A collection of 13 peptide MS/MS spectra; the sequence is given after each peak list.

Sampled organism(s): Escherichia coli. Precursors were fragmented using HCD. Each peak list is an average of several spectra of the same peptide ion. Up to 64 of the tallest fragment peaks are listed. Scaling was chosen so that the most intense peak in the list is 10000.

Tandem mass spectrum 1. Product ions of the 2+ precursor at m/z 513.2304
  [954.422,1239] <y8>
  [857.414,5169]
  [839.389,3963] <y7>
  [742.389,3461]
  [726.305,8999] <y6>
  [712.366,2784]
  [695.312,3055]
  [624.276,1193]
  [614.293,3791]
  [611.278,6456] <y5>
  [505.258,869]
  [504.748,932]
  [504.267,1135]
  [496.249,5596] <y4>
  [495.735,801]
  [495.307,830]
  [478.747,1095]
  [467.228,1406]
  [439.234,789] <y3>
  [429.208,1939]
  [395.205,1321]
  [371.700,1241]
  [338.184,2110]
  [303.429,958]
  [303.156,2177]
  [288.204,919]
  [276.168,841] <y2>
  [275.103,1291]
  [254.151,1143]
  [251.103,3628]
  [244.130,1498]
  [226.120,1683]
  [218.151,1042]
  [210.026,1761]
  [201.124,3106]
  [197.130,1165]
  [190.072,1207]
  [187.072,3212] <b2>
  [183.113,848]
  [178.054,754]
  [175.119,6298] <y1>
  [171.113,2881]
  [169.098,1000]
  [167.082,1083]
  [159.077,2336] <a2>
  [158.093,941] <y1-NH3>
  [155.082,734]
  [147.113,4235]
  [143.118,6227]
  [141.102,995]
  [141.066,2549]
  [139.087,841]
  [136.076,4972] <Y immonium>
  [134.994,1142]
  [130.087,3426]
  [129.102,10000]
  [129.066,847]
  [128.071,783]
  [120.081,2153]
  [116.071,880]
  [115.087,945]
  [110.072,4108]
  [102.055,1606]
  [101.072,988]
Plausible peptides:
- ADLDDGYTR (prob. 99%)
Calculated mass: 1024.4462 Da

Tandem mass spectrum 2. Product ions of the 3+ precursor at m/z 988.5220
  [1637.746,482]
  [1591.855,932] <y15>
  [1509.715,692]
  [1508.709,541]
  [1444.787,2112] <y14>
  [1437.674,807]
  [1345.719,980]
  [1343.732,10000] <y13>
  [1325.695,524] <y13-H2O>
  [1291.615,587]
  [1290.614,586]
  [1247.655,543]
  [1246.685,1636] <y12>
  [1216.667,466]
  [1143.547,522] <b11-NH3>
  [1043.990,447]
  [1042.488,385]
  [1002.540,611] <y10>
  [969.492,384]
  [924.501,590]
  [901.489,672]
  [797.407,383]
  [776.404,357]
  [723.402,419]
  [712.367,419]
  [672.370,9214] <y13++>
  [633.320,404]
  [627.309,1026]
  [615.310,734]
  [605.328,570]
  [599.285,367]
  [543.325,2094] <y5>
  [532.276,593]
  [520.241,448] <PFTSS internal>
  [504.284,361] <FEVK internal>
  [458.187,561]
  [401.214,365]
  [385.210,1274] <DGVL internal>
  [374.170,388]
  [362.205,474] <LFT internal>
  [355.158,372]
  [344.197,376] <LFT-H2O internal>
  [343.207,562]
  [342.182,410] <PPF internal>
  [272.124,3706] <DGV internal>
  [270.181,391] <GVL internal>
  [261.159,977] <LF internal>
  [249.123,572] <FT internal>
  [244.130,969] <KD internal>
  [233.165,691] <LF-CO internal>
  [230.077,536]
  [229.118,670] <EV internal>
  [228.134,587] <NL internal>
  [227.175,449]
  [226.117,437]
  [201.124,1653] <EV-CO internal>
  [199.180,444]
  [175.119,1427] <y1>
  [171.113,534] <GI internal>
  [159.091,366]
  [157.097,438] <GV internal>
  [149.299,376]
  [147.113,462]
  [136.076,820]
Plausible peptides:
- AGENLFEVKDGVLFTPPFTSSALPGITR (prob. 90%)
Calculated mass: 2962.5440 Da

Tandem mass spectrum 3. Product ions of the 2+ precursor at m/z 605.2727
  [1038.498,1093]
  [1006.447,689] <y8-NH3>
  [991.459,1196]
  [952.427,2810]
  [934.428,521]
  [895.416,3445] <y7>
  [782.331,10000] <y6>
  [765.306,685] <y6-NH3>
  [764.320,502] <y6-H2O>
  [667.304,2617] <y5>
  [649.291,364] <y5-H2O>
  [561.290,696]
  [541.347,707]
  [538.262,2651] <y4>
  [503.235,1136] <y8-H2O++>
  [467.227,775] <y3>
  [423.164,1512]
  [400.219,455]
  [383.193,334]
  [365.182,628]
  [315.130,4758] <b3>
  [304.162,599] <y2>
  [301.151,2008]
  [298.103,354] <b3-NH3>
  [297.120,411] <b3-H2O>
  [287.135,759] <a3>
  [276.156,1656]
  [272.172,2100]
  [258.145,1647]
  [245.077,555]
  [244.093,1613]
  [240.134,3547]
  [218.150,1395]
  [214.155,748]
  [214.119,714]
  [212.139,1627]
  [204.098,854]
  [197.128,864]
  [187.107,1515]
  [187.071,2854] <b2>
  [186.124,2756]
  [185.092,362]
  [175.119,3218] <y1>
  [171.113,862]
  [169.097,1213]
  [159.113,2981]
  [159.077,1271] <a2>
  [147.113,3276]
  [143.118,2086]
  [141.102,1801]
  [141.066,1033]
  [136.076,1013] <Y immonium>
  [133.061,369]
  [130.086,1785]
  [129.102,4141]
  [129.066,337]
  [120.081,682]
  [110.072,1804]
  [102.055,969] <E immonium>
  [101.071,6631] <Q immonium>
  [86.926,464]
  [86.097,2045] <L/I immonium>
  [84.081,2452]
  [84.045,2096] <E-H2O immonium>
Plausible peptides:
- ADQIN[+0.9840]EAYER (prob. 99%)
Calculated mass: 1208.5309 Da

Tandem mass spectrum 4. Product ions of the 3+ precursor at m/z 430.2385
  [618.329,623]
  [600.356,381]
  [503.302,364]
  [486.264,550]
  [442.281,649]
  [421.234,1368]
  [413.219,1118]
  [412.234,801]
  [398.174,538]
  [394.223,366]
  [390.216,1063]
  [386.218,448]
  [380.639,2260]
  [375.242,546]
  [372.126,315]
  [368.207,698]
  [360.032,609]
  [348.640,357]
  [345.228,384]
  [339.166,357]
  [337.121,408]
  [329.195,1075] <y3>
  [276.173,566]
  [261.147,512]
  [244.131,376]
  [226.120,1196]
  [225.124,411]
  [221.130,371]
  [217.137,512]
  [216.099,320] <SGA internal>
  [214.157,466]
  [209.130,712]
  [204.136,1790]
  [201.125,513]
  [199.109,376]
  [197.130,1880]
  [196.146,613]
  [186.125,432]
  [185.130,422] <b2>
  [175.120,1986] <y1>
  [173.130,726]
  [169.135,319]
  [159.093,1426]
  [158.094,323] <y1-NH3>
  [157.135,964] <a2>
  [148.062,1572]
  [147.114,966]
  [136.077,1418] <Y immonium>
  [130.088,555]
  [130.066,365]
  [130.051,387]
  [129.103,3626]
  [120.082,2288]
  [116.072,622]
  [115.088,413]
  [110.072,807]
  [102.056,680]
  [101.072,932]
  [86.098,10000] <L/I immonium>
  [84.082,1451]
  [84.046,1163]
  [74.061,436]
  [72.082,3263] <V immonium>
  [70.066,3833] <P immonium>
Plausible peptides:
- ALSGAALNVYPGR (prob. 90%)
Calculated mass: 1287.6935 Da

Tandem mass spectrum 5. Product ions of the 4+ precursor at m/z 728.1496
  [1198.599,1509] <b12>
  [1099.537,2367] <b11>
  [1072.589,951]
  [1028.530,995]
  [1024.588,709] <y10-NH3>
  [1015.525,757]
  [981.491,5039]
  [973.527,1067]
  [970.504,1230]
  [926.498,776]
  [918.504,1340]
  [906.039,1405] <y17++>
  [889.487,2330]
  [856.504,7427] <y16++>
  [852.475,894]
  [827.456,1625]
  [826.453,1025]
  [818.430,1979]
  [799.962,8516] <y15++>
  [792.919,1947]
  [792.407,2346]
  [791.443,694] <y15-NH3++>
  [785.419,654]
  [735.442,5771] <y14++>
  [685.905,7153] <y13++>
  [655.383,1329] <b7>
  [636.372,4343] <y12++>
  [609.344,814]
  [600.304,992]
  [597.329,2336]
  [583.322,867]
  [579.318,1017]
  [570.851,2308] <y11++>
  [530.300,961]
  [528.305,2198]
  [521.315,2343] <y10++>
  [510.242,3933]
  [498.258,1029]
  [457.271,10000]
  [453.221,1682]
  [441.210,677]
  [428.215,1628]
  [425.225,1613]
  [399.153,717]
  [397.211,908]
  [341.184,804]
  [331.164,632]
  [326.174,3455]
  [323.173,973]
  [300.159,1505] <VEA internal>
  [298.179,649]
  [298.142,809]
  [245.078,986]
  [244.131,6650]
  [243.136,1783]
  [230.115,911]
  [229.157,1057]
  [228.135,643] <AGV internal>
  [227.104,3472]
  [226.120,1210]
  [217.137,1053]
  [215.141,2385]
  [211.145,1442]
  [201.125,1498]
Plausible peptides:
- ALKDAGVEADEVLEVVMVGGSTRVPLVR (prob. 90%)
Calculated mass: 2908.5692 Da

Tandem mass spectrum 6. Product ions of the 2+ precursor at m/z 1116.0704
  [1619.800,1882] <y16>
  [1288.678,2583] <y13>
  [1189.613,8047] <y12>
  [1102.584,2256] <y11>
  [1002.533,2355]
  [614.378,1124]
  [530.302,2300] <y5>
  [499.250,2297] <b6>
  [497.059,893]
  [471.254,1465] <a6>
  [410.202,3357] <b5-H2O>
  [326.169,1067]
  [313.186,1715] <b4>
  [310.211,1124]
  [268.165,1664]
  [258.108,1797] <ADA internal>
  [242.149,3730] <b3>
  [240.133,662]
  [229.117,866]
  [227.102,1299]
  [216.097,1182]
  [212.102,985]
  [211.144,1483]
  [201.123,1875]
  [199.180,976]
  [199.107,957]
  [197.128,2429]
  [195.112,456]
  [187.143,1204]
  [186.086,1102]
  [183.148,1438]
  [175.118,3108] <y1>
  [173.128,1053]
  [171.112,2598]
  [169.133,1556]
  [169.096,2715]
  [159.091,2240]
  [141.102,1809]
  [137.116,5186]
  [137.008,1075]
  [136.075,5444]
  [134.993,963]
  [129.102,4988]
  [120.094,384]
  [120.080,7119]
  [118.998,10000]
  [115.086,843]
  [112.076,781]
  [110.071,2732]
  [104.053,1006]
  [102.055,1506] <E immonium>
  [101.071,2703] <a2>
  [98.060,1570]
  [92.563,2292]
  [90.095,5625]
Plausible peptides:
- AGLADAICDLVSTGATLEANGLR (prob. 90%)
Calculated mass: 2230.1263 Da

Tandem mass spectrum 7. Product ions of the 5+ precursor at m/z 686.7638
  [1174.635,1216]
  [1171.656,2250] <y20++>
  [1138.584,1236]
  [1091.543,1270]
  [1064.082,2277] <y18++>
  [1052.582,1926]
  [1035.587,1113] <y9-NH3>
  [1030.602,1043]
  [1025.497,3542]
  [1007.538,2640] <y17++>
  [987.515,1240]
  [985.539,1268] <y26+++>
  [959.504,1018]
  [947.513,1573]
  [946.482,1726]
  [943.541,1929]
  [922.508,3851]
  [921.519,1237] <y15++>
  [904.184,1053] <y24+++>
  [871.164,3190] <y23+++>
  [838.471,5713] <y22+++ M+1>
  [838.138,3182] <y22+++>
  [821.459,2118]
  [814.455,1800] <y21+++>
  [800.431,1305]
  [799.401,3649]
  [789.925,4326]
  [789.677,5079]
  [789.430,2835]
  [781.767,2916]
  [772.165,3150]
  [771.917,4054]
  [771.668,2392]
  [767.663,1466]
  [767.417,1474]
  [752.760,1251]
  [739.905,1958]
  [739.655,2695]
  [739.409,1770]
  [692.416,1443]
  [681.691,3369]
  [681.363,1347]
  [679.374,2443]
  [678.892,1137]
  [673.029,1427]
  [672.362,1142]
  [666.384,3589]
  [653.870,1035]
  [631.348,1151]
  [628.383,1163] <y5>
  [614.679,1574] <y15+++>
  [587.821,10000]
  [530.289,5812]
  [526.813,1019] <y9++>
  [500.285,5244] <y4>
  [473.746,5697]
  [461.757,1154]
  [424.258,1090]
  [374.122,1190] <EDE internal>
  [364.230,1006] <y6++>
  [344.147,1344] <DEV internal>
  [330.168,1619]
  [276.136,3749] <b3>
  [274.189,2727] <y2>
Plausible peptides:
- AGFAEDEVVAVSKLGDIEYREVPVEVKPEVR (prob. 99%)
Calculated mass: 3428.7828 Da

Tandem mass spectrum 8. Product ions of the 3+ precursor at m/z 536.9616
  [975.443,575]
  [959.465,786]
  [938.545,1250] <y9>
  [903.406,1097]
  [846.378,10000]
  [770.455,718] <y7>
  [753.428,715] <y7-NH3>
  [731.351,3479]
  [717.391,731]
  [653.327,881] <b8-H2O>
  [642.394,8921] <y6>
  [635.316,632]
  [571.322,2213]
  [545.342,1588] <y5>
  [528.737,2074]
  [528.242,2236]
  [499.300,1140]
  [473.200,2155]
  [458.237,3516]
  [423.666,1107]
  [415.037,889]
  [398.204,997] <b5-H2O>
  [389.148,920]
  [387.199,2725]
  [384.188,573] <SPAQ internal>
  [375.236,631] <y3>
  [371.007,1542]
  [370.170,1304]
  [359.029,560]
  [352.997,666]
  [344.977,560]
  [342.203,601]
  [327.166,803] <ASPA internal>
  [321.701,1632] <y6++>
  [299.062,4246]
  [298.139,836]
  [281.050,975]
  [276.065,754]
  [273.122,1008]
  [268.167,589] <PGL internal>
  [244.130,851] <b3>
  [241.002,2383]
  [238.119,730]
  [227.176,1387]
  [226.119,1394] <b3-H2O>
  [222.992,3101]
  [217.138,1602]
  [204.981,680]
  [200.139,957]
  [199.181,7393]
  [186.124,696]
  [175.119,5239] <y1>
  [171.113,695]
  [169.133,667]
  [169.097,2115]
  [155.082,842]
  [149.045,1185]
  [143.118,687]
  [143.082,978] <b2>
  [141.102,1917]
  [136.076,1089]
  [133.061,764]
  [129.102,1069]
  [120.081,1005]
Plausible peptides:
- AATATPASPAQPGLLSR (prob. 99%)
Calculated mass: 1607.8631 Da

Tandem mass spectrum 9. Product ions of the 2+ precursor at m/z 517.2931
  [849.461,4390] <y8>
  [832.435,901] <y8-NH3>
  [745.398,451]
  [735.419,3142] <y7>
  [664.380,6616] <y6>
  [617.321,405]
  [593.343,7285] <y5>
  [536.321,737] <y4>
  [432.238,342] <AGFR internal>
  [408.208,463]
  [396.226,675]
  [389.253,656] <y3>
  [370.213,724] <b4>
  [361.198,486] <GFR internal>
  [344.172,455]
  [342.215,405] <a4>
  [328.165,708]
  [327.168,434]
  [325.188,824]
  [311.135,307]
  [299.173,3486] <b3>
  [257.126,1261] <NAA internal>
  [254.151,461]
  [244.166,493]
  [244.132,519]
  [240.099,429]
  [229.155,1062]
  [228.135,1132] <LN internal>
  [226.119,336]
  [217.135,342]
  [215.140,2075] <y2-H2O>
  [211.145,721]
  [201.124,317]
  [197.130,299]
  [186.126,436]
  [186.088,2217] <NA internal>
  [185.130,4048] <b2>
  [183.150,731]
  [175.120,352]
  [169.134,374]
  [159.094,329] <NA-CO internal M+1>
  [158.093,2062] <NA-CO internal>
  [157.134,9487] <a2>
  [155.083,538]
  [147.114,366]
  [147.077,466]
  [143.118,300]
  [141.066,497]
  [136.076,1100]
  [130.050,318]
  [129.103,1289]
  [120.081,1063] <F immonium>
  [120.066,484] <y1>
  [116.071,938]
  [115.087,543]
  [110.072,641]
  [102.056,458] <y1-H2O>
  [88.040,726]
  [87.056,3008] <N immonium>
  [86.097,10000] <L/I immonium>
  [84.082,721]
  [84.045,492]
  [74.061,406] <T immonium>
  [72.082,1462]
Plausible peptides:
- ALNAAGFRIT (prob. 99%)
Calculated mass: 1032.5716 Da

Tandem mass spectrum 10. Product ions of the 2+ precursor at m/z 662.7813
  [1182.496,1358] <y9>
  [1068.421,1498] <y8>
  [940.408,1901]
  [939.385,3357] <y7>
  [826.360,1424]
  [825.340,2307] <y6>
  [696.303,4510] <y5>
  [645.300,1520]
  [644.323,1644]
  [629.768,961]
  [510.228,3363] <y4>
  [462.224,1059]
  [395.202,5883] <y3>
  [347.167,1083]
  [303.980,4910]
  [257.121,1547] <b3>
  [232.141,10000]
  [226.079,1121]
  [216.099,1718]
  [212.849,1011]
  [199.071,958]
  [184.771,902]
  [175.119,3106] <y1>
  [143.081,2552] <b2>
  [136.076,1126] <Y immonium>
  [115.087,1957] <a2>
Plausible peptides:
- AANENEWDGYR (prob. 99%)
Calculated mass: 1323.5480 Da

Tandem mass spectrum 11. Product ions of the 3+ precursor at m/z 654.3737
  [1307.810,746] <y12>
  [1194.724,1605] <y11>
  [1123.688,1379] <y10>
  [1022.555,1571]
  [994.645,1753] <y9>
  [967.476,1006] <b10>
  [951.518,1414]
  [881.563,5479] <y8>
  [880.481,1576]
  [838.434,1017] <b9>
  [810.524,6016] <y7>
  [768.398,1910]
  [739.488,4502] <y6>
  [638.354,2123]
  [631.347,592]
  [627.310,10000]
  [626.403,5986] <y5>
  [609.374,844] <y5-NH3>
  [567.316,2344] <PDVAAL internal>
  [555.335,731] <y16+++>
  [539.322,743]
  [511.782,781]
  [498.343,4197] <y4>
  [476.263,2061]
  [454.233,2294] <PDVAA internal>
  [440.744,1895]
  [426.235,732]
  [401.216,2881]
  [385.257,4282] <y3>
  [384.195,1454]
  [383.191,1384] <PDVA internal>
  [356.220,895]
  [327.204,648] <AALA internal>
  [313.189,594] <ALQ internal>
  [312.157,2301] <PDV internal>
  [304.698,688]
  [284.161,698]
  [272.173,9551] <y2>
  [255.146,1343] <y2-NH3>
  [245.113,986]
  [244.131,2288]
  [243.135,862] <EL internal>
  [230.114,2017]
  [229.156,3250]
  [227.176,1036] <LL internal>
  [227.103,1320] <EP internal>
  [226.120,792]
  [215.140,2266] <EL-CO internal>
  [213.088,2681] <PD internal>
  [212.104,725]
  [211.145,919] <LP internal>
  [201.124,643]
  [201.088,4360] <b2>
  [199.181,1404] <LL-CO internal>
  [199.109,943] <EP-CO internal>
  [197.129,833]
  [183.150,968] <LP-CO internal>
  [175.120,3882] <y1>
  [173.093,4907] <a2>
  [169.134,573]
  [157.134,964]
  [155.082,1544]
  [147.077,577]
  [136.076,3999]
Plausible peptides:
- AEPDVAALAELAALQLLPR (prob. 99%)
Calculated mass: 1960.0993 Da

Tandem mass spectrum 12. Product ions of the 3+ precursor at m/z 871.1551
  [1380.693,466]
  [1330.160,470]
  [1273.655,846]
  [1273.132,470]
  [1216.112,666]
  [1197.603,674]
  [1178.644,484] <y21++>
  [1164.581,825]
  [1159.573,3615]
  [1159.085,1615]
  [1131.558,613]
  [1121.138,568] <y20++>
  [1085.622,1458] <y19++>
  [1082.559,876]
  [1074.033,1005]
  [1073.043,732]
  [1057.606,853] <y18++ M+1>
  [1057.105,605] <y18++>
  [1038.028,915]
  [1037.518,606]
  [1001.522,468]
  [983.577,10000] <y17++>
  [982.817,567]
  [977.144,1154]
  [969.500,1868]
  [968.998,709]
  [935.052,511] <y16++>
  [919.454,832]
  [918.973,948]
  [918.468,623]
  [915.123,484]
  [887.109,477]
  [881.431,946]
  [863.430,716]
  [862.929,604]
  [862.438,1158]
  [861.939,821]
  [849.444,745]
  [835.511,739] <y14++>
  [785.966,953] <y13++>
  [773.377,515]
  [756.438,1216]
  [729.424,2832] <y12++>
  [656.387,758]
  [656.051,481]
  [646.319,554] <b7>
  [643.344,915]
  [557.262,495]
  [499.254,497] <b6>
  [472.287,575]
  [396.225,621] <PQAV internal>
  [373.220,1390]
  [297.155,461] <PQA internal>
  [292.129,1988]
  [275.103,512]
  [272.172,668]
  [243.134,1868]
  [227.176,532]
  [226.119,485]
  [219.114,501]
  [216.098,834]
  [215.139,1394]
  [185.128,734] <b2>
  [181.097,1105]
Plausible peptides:
- ALADAGFPQAVIPPHERPFIPVLR (prob. 90%)
Calculated mass: 2610.4435 Da

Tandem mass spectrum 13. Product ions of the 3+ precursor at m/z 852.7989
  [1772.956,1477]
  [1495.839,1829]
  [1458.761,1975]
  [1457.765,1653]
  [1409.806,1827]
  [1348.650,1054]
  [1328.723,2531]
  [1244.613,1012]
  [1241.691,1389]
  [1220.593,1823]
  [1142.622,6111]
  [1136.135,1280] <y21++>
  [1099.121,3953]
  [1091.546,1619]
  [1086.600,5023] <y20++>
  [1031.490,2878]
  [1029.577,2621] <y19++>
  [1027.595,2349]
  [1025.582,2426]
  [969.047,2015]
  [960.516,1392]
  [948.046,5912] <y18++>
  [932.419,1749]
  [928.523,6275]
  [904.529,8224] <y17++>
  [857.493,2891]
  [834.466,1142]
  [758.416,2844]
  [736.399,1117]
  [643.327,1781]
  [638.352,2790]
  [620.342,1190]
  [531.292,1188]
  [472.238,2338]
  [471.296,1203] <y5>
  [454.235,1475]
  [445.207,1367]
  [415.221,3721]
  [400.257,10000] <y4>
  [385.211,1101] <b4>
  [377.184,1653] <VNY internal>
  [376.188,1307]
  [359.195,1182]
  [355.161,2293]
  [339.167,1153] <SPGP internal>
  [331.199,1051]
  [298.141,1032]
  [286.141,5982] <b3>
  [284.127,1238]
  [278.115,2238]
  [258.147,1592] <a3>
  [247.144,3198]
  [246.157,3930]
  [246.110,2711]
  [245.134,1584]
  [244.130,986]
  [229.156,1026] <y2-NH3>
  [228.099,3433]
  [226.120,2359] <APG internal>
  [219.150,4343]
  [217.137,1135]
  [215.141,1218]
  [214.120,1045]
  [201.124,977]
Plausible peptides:
- ADVVNYSPGPVITRFELNLAPGVK (prob. 90%)
Calculated mass: 2555.3748 Da